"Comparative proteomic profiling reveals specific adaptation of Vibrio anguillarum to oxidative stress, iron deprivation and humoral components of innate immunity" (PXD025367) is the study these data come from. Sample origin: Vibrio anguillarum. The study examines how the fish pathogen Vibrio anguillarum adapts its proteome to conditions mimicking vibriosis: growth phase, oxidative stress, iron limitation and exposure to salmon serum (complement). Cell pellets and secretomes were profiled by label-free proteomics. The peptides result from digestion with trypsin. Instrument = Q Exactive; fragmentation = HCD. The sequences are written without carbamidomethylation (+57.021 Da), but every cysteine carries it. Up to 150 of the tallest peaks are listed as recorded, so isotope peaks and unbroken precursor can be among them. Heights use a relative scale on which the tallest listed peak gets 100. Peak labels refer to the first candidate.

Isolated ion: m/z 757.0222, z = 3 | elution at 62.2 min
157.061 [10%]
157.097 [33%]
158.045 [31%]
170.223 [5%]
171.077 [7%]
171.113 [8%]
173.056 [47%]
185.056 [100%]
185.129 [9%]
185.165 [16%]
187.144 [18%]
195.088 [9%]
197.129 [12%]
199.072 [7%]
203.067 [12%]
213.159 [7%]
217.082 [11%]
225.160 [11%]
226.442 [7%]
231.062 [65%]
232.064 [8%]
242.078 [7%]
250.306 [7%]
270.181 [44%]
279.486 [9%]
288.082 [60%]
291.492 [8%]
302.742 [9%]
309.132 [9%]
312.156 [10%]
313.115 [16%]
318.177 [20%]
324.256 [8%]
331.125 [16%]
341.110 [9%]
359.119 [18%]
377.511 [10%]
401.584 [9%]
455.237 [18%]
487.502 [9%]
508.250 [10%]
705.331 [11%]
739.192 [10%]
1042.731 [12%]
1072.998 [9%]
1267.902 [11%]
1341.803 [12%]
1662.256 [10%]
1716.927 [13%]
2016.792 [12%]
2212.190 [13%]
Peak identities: 203.067 [a2+], 231.062 [b2+], 232.064 [b2+ iso1], 270.181 [LGV internal], 288.082 [b3+], 309.132 [HGN internal], 318.177 [y3+], 331.125 [a4+], 341.110 [b4-H2O+], 359.119 [b4+], 455.237 [y4+], 705.331 [y6+]
Best hit: N[Deamidated]DGALGVITDFTDIMSYHGNK, probability 85%
Modified residues: deamidation on N1; Chemical formula: C98H149N25O35S; Calculated monoisotopic mass: 2268.0369 Da; Precursor error: +3.5 ppm; Matched intensity: 34%; Bond coverage: 6 of 20; Species: Vibrio anguillarum